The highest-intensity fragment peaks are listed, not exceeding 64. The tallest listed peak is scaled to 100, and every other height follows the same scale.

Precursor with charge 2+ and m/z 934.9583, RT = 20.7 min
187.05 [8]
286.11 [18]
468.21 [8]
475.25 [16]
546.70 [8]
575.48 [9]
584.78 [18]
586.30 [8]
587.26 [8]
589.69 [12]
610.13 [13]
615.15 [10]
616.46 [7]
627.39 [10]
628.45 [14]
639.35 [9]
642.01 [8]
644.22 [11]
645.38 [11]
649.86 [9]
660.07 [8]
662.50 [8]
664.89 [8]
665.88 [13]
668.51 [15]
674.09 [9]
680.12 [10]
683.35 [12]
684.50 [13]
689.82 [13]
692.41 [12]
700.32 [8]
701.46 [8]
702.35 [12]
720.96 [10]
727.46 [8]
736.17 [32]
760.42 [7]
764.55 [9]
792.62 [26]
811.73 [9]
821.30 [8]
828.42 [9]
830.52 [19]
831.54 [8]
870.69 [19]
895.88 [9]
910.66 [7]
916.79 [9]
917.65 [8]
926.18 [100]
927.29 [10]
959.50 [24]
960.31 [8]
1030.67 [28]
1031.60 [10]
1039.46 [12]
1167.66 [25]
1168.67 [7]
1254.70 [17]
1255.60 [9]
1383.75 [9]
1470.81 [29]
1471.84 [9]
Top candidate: EGVISESHAEQGAVAGATR, 0.99
PTMs: none; Precursor error: -0.2 ppm; Share of listed intensity explained: 61%; Bond coverage: 11 of 18; Protein: Hut operon positive regulatory protein (Ccel_1731, B8I2T9); Protein positions: 68-86; Protein's organism: Ruminiclostridium cellulolyticum
Peak labels: [(187.05, "b2"), (286.11, "b3"), (468.21, "b5-H2O"), (475.25, "y5"), (587.26, "a6"), (615.15, "b6"), (627.39, "y7-H2O"), (645.38, "y7"), (684.50, "b7-H2O or y8-H2O"), (692.41, "y14^2"), (702.35, "b7 or y8"), (736.17, "y15^2"), (792.62, "y16^2"), (821.30, "b8-H2O"), (830.52, "y9"), (831.54, "y9+i"), (870.69, "y18^2"), (910.66, "b9"), (926.18, "p-H2O^2"), (959.50, "y10"), (960.31, "y10+i"), (1030.67, "y11"), (1031.60, "y11+i"), (1039.46, "b10"), (1167.66, "y12 or b11"), (1254.70, "y13"), (1255.60, "y13+i"), (1383.75, "y14"), (1470.81, "y15"), (1471.84, "y15+i")]

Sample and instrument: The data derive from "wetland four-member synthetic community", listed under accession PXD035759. Sample details: organism: Ruminiclostridium cellulolyticum + Desulfovibrio vulgaris + Methanospirillum hungatei + Methanosaeta concilii; strain: H10 + Hildenborough + JF-1 + GP6; material: cells (quad-culture cell pellet); medium: modified VM medium with 10 g/L cellulose. The protease here was trypsin. Instrument: LTQ Orbitrap Elite, HCD. The fragment scans are low resolution (about ±0.5 m/z).